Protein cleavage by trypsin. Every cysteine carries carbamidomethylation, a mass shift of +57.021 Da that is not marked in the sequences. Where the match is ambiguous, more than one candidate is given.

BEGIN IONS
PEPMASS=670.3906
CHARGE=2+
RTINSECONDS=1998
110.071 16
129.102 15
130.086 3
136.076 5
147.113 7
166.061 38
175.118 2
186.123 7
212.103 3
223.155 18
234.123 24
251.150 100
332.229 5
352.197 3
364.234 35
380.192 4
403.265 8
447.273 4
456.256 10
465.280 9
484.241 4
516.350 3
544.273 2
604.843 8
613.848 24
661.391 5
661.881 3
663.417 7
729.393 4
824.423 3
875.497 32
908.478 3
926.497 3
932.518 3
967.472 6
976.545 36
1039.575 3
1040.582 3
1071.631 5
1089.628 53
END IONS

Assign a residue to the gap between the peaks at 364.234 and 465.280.
A gap of 101.046 fits threonine (T), residue mass 101.048.

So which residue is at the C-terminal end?
K = lysine.

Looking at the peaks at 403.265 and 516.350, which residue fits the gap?
Observed difference: 113.085. Matching residue: leucine or isoleucine (L/I). Residue mass: 113.084.

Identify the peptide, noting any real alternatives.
{"IHLTPDFIAGKK": "99%"}

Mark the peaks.
251.150 b(2)+ | 1089.628 y(10)+ | 976.545 y(9)+ | 364.234 b(3)+ | 875.497 y(8)+ | 613.848 y(11)++ | 223.155 a(2)+ | 110.071 imm(H) | 129.102 y(1)-H2O+ | 465.280 b(4)+ | 604.843 y(11)-H2O++ | 403.265 y(4)+ | 186.123 GK internal | 147.113 y(1)+ | 663.417 y(6)+ | 332.229 y(3)+ | 447.273 b(4)-H2O+ | 130.086 y(1)-NH3+ | 516.350 y(5)+ | 352.197 HLT internal | 661.881 parent-NH3++ | 824.423 b(7)+ | 544.273 PDFIA internal

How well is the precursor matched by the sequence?
The error is +0.5 ppm relative to the theoretical m/z of 670.3903.